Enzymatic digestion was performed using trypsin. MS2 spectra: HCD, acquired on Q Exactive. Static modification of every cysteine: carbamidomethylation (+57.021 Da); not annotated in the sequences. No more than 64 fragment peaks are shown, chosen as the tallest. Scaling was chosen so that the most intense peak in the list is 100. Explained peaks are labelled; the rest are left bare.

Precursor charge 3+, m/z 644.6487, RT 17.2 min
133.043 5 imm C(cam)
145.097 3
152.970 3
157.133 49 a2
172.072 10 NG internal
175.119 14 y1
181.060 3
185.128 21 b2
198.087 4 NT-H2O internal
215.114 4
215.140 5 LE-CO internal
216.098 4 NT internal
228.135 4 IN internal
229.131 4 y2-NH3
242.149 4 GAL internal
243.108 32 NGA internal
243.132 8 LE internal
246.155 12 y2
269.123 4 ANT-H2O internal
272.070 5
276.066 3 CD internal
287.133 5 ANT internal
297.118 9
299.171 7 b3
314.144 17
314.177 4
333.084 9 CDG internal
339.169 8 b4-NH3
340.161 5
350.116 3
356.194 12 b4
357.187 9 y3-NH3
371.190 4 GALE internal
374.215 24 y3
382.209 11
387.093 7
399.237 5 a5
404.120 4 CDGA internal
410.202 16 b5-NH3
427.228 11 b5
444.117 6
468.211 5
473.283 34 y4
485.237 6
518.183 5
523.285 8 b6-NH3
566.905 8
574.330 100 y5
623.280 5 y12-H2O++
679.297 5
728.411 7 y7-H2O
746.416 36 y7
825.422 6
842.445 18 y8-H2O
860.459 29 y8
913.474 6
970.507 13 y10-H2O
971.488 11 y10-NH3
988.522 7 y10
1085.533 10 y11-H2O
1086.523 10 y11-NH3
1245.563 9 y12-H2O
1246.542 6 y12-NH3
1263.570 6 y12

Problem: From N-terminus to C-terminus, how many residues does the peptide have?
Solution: 19 residues.

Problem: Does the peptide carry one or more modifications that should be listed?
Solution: None to report.

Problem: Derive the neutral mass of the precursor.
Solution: Take the m/z, subtract 1.00728, multiply what remains by 3, and you get 1930.924 Da.

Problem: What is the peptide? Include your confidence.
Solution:
- AINGALECDGANTATVQAR 99%

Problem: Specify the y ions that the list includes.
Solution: y1, y2, y3, y4, y5, y7, y8, y10 and y12.

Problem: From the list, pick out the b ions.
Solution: b2, b3, b4 and b5.